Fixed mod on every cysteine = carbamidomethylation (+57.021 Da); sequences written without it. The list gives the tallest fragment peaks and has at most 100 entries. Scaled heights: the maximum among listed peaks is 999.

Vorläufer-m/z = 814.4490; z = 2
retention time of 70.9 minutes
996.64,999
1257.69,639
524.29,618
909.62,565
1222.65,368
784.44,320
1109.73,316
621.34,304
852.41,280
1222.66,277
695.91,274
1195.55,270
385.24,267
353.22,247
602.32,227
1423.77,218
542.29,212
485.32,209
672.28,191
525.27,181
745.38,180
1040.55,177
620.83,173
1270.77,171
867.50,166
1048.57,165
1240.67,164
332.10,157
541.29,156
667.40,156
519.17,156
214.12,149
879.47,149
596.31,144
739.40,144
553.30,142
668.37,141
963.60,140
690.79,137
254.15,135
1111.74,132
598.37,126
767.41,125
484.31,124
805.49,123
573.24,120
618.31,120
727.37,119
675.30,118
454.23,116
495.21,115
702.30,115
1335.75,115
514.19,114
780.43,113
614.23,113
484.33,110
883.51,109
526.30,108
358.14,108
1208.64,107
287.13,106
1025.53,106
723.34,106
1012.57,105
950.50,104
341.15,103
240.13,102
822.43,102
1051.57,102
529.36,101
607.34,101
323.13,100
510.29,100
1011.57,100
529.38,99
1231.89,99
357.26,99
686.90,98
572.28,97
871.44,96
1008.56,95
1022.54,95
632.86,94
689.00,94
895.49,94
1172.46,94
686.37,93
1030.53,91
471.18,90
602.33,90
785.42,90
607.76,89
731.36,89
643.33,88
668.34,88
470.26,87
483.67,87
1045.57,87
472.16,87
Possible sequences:
1. VTALVNWVQQTLAAN [90%]
Chemical formula: C73H118N20O22 | Monoisotopic mass: 1626.8730 Da | Bond coverage: 7 of 14 | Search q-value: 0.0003 | Neutral mass: 1626.883 Da | Stretches of unproven order: V1-L4, Q10-T11, L12-N15
Peak identities:
745.38	y7
1030.53	y9
385.24	b4
484.31	b5
598.37	b6
784.44	b7
883.51	b8
1011.57	b9
1240.67	b11
727.37	y7-H2O
254.15	b3-H2O
767.41	b7-NH3
1222.66	b11-H2O
1335.75	b12-H2O
1012.57	b9 isotope

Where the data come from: The analysed material came from Homo sapiens. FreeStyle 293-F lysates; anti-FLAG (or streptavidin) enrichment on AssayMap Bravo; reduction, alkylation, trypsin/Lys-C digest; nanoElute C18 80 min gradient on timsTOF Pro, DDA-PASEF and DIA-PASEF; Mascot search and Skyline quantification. Experimental condition: strain: FreeStyle 293-F; material: cells; treatment: vehicle (DMSO); time: 10 min. Proteins were subjected to digestion with trypsin.